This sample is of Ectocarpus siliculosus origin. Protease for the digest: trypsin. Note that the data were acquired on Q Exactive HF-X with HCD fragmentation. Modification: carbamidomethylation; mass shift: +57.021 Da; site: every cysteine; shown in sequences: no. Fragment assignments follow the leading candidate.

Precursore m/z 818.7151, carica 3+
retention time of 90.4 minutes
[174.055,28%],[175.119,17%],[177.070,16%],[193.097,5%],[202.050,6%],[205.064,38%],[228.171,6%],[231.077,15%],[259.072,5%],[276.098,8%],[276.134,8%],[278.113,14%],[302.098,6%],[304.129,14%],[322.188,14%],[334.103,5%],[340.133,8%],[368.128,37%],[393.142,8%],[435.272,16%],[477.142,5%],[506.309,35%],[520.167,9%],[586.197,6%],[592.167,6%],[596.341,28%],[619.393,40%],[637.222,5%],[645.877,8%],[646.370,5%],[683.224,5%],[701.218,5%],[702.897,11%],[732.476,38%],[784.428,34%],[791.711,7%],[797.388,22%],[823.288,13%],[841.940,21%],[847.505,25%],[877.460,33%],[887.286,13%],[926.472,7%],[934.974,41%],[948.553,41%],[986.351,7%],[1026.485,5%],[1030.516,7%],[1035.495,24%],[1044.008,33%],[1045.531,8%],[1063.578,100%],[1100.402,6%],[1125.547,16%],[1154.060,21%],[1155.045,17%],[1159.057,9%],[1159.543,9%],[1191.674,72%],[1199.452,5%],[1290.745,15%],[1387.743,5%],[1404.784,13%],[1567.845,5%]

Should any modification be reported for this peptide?
Yes, oxidation on M1 and dioxidation on W4.

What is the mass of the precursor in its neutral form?
From (m/z − 1.00728) × 3 we get 2453.123 Da.

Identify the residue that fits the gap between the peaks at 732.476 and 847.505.
Taking the difference yields 115.029, in agreement with aspartate (D), residue mass 115.027.

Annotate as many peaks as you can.
y1 175.119, y2 322.188, y3 435.272, y4 506.309, y5 619.393, y6 732.476, y7 847.505, y8 948.553, y9 1063.578, y10 1191.674, y10++ 596.341, y11 1290.745, y11++ 645.877, y12 1404.784, y12++ 702.897, y13 1567.845, y13++ 784.428, y14++ 841.940, y15++ 877.460, y16++ 934.974, y17++ 1044.008, y18++ 1125.547, y19++ 1154.060, b2 205.064, b3 368.128, b4 586.197, b5 701.218, b7 887.286, y17-NH3++ 1035.495, b3-CH4SO 304.129, b5-CH4SO 637.222, b7-CH4SO 823.288, b8-CH4SO 986.351, b9-CH4SO 1100.402, a2 177.070, a3 340.133, internal-VK 228.171, internal-YN 278.113, internal-DAD 302.098, internal-W(diox)D 334.103, internal-DYN 393.142, internal-W(diox)DAD 520.167

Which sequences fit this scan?
M(ox)GYW(diox)DADYNVKDTDILALFR
Posterior probability: 90%

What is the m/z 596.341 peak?
m/z 596.341 represents y10++, namely the last 10 residues (KDTDILALFR), charge 2+.

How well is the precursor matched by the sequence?
Using the theoretical m/z of 818.7143, one obtains an error of +1.0 ppm.

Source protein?
Ribulose bisphosphate carboxylase large chain (rbcL, D1J7D6), residues 26 to 45.

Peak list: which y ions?
y1, y2, y3, y4, y5, y6, y7, y8, y9, y10, y11, y12, y13, y14, y15, y16, y17, y18 and y19.